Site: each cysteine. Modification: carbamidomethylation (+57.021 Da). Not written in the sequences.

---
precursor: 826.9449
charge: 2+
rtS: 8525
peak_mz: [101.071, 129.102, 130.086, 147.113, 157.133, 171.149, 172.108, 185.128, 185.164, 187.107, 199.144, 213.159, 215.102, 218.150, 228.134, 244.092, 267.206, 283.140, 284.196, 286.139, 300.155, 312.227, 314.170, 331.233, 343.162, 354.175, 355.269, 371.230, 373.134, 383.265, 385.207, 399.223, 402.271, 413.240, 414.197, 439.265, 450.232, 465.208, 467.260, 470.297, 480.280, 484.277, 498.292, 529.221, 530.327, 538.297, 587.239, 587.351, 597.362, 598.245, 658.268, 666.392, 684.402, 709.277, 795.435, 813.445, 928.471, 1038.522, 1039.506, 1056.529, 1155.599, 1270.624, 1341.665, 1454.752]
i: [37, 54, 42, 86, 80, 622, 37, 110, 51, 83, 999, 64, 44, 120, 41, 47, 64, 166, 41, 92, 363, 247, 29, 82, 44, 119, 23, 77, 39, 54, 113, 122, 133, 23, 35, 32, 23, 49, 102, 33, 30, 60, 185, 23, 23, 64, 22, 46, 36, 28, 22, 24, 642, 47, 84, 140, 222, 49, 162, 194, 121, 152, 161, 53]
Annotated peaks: 147.113 y1 +K, 218.150 y2 +A, 331.233 y3 +L, 402.271 y4 +A, 530.327 y5 +Q, 587.351 y6 +G, 684.402 y7 +P, 813.445 y8 +E, 928.471 y9 +D, 1056.529 y10 +Q, 1155.599 y11 +V, 1270.624 y12 +D, 1341.665 y13 +A, 1454.752 y14 +I, 199.144 b2 +VV, 312.227 b3 +I, 383.265 b4 +A, 498.292 b5 +D, 597.362 b6 +V, 129.102 y1-H2O, 130.086 y1-NH3, 795.435 y8-H2O, 1038.522 y10-H2O, 1039.506 y10-NH3, 480.280 b5-H2O, 171.149 a2, 355.269 a4, 470.297 a5, 157.133 int. IA-CO, 185.128 int. IA, 185.164 int. VI-CO, 187.107 int. DV-CO, 213.159 int. VI, 215.102 int. DV, 228.134 int. VQ, 244.092 int. QD, 283.140 int. PGQ, 284.196 int. VIA, 286.139 int. ADV, 300.155 int. IAD, 343.162 int. DVQ, 354.175 int. PGQA, 373.134 int. QDE, 399.223 int. VIAD, 414.197 int. ADVQ, 467.260 int. PGQAL, 538.297 int. PGQALA, 101.071 immonium Q
Suggested sequence: VVIADVQDEPGQALAK - 99%
PTMs: none
Theoretical neutral mass: 1651.8781 Da
Share of listed intensity explained: 91%
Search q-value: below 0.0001
Protein match: KR domain protein (L490_1800, A0ABR4RD11)
Protein positions: 32-47
Taxon: Bordetella bronchiseptica
Precursor neutral mass: 1651.875 Da
Order not fixed by the main ion series: none

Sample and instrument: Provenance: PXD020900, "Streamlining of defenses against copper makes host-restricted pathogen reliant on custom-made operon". The sample under study is from Bordetella bronchiseptica. Sample conditions: material: cells; medium: Stainer-Scholte medium. The digesting enzyme was trypsin. The mass spectrometer used for acquisition was Q Exactive.